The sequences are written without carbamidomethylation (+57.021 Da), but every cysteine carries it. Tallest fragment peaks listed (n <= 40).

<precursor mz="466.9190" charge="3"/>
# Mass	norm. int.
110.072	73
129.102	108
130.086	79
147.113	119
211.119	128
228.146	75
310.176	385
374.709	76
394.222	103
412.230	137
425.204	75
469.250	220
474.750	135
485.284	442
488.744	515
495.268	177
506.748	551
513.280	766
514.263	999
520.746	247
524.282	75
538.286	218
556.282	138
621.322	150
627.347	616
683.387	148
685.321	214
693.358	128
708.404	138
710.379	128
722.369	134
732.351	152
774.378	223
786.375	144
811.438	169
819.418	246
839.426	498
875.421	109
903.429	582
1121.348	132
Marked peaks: 110.072 = Imm-H, 129.102 = y1-H2O, 130.086 = y1-NH3, 147.113 = y1, 514.263 = b4, 520.746 = b8(2+), 556.282 = y9-H2O(2+), 627.347 = b5, 708.404 = y6-CH4SO, 774.378 = b6, 839.426 = b7-CH4SO, 903.429 = b7
Best hit: IREDLM(ox)EHVIK
Posterior probability: 99%
Close rivals: none close
PTMs: oxidation on M6
Elemental formula: C60H103N17O19S
Theoretical neutral mass: 1397.7337 Da
Explained intensity: 39%
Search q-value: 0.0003
Residues the ladder does not order: I1-D4, V9-I10

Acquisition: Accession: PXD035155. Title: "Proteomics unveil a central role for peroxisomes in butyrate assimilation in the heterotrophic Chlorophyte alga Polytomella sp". The sample is from Polytomella sp. SAG 198.80. The sample: strain: SAG 198.80; material: cells; medium: HBP medium with butyrate (1 gC/L); time: exponential growth phase. The enzyme used for digestion was trypsin. Mass spectrometer used: Q Exactive HF.